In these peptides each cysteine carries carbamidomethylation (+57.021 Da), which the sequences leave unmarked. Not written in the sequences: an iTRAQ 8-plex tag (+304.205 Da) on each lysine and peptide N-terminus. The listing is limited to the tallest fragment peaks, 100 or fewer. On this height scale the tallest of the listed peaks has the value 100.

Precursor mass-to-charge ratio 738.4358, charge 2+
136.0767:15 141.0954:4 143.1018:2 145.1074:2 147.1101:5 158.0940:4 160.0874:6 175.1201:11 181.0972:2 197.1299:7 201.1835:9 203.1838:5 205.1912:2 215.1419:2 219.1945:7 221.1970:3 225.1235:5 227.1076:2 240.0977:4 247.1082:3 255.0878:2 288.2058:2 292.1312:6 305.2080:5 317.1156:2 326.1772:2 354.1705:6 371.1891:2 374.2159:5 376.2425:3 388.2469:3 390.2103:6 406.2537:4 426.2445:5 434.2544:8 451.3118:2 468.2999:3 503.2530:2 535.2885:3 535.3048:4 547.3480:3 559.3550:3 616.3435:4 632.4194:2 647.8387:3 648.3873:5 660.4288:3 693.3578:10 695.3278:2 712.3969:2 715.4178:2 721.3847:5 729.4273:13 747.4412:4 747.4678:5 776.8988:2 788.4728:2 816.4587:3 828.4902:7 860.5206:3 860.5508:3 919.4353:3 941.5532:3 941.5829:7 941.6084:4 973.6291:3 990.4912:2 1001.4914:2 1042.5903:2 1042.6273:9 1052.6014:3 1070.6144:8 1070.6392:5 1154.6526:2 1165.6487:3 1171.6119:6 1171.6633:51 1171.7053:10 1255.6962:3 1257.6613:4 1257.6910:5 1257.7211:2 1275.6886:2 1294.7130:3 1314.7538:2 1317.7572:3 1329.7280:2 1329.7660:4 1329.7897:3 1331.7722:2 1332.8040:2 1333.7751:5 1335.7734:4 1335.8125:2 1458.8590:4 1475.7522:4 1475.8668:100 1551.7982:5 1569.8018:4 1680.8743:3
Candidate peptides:
* TELVLLEQAR (confidence 99%)
Mods: only the fixed ones
Formula: C58[13C]7H114N17[15N]O20
Calculated mass: 1474.8662 Da
Share of listed intensity explained: 16%
Bonds covered: 8 of 9
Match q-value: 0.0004
Source protein: AHNAK nucleoprotein 2 (Ahnak2, A0A7N9VR94)
Protein positions: 3479-3488
Taxon: Mus musculus
Residues the ladder does not order: Q8-A9
Peak assignments: 175.1201 -> y(1) +R, 374.2159 -> y(3) +QA, 503.2530 -> y(4) +E, 616.3435 -> y(5) +L, 729.4273 -> y(6) +L, 828.4902 -> y(7) +V, 941.5829 -> y(8) +L, 1070.6144 -> y(9) +E, 406.2537 -> b(1) +T, 535.3048 -> b(2) +E, 648.3873 -> b(3) +L, 747.4678 -> b(4) +V, 860.5508 -> b(5) +L, 973.6291 -> b(6) +L, 158.0940 -> y(1)-NH3, 712.3969 -> y(6)-NH3, 1052.6014 -> y(9)-H2O

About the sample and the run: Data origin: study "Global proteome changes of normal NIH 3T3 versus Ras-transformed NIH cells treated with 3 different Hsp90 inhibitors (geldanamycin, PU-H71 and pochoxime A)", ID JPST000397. The biological source of the sample is Mus musculus. The sample: material: cultured fibroblast cells; time: 24 h treatment; medium: DMEM with 10% fetal bovine serum; mixed in run: normal NIH-3T3 and Ras-transformed NIH-3T3 cells treated with vehicle (DMSO), geldanamycin, PU-H71 or pochoxime A. The sample was digested using trypsin. The data come from TripleTOF 5600.